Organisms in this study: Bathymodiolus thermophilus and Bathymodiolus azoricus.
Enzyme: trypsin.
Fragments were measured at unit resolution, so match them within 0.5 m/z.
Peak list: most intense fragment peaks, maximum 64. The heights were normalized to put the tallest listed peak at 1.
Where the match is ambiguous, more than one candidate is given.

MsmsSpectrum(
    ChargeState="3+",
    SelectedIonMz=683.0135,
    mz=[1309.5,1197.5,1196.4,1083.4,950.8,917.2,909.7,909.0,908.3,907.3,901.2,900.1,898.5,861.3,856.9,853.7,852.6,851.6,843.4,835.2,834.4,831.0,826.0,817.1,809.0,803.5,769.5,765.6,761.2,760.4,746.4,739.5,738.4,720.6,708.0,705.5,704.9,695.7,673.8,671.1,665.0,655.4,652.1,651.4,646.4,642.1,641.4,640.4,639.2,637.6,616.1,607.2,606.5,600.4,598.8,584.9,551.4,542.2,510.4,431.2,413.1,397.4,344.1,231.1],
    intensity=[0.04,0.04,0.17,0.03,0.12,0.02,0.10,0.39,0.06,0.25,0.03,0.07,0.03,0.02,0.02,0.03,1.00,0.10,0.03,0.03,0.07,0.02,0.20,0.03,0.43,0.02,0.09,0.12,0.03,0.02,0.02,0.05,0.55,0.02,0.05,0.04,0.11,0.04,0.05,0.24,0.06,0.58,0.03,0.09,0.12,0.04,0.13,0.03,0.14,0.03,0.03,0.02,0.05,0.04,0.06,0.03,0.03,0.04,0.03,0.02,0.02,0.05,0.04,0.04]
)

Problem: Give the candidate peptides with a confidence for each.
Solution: DDLSSDIAEHLIVELYSK
Confidence: 99%
Lower-ranked matches: none in contention

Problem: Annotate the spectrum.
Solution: y15^2+ = 852.6, b12^2+ = 655.4, y6 = 738.4, y14^2+ = 809.0, y16^2+ = 909.0, b16^2+ = 907.3, b15^2+ = 826.0, b11 = 1196.4, y5 = 639.2, b17^2+ = 950.8, b12-H2O^2+ = 646.4, y13^2+ = 765.6, b13^2+ = 704.9, y7 = 851.6, y11^2+ = 651.4, b14^2+ = 769.5, y7-NH3 = 834.4, b11^2+ = 598.8, y3 = 397.4, y6 isotope = 739.5, y12^2+ = 708.0, b2 = 231.1, b11 isotope = 1197.5, b3 = 344.1, y9^2+ = 551.4, b10 = 1083.4, y10^2+ = 616.1, y4 = 510.4, y5 isotope = 640.4, b7 = 746.4, b4-H2O = 413.1, b4 = 431.2

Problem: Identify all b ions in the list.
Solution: b2, b3, b4, b7, b10, b11, b12, b13, b14, b15, b16 and b17.